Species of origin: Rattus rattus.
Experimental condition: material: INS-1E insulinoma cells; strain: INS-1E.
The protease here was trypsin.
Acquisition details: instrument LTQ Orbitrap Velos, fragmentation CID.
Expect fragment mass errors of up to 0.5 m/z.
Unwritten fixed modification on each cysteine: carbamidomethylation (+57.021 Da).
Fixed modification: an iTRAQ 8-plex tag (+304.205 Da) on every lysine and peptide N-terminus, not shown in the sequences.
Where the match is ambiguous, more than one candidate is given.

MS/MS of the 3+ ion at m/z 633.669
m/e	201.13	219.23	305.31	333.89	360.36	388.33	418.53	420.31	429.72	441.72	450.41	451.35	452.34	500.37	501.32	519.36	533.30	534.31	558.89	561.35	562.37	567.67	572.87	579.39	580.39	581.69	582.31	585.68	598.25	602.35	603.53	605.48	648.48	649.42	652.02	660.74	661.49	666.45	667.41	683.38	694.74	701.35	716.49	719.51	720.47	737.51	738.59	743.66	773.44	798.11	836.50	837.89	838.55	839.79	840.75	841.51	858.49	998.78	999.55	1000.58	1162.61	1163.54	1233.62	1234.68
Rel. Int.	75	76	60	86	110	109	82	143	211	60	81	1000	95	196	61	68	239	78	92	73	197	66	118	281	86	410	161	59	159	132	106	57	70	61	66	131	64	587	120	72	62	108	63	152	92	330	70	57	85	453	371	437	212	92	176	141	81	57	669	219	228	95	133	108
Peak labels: y1 451.35, y2 579.39, y3 666.45, y3^2 333.89, y4 737.51, b1 420.31, b2 533.30, b5 836.50, b6 999.55, b6^2 500.37, b7 1162.61, b7^2 581.69, b8 1233.62, b9^2 660.74, y2-18 561.35, y2-17 562.37, y3-18 648.48, y4-18 719.51, y5-18^2 441.72, b3-18 602.35, b7-18^2 572.87, b9-18^2 652.02, y1+i 452.34, b2+i 534.31, y2+i 580.39, y3+i 667.41, y4+i 738.59, b6+i 1000.58, b7+i 1163.54, b8+i 1234.68
Leading candidate: DISTN[Deamidated]YYASQK (prob. 95%)
Molecular formula: C70[13C]14H131N19[15N]2O28
Matched intensity: 62%
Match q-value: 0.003
Observed mass: 1897.985 Da